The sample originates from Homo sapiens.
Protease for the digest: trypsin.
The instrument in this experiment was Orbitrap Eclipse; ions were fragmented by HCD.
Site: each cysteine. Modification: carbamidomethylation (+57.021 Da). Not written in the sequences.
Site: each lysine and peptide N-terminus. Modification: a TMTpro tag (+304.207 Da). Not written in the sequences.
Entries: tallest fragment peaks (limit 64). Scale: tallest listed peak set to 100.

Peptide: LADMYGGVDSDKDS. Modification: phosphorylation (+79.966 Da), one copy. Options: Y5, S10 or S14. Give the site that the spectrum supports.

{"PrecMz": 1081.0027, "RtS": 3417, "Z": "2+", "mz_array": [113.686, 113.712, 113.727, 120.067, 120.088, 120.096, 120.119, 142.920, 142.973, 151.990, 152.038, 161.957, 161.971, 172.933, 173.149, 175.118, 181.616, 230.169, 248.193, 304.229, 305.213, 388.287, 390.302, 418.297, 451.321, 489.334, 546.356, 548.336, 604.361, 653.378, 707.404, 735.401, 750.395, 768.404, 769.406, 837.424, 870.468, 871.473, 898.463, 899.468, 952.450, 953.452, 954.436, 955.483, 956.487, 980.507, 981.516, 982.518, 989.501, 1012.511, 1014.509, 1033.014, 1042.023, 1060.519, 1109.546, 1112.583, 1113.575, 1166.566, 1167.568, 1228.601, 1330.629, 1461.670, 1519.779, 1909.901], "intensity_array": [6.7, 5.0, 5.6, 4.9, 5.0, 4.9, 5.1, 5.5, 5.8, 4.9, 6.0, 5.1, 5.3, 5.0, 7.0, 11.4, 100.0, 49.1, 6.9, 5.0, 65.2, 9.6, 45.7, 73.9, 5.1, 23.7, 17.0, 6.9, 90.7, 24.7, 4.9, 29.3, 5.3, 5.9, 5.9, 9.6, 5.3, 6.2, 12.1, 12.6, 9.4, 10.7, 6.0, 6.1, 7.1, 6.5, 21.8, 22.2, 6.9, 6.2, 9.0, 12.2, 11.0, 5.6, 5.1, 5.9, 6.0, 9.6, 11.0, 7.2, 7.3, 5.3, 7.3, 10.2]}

The fragment evidence, y3 at 653.378 and y4 at 768.404, agrees with S10 but not with S14. The signal assigned to b5 at 898.463, b6 at 955.483 and b7 at 1012.511 is compatible with S10 and not with Y5. LADMYGGVDS[Phospho]DKDS, modified at S10.

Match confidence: secure, 99%
Interpreted peaks: {"cleaved tag": 305.21, "a1": 390.30, "b1": 418.30, "b2": 489.33, "b3": 604.36, "y3": 653.38, "a4": 707.40, "b4": 735.40, "y4-H2O": 750.40, "y4": 768.40, "y5-H3PO4": 837.42, "a5": 870.47, "b5": 898.46, "b5 M+1": 899.47, "y6-H3PO4": 952.45, "y6-H3PO4 M+1": 953.45, "b6": 955.48, "b6 M+1": 956.49, "b7": 1012.51}